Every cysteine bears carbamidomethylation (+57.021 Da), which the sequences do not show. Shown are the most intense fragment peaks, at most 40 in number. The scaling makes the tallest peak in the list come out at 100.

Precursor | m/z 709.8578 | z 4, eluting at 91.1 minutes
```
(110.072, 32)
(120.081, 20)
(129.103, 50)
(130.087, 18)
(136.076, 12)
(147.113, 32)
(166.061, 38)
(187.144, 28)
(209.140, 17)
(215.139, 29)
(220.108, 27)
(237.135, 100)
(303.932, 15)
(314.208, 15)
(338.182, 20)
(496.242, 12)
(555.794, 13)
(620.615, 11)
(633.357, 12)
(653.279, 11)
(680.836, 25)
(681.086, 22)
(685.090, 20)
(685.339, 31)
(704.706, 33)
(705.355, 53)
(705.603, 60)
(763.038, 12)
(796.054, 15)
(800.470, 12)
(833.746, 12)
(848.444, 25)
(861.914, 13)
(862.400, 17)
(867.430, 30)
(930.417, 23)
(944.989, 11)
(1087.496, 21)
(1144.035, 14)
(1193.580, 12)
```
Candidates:
  VHTIVISVQHDEEVCLDEMRDALK [0.90]
Modifications: only the fixed ones; Theoretical neutral mass: 2835.3895 Da; Precursor error: +4.4 ppm; Share of listed intensity explained: 67%; Backbone bonds with an ion: 8 of 23; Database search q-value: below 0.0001; Protein match: S-adenosylmethionine synthase isoform type-2 (Mat2a, Q3THS6); Taxon: Mus musculus
Fragment ions: 147.11 = y1, 930.42 = y15^2, 620.62 = y15^3, 1087.50 = y18^2, 1144.04 = y19^2, 763.04 = y19^3, 1193.58 = y20^2, 796.05 = y20^3, 833.75 = y21^3, 867.43 = y22^3, 685.09 = y23^4, 237.14 = b2, 338.18 = b3, 129.10 = y1-H2O, 130.09 = y1-NH3, 314.21 = y3-NH3, 209.14 = a2, 705.36 = parent-H2O^4, 705.60 = parent-NH3^4, 187.14 = internal TI-CO, 215.14 = internal TI, 110.07 = H immonium, 685.34 = y23^4+i

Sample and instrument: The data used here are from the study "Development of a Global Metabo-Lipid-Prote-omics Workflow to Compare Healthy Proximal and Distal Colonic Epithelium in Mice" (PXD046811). The origin of the sample is Mus musculus. Sample details: genotype: wild type; health: healthy. The digesting enzyme was trypsin. MS/MS on Q Exactive HF-X, fragmentation by HCD.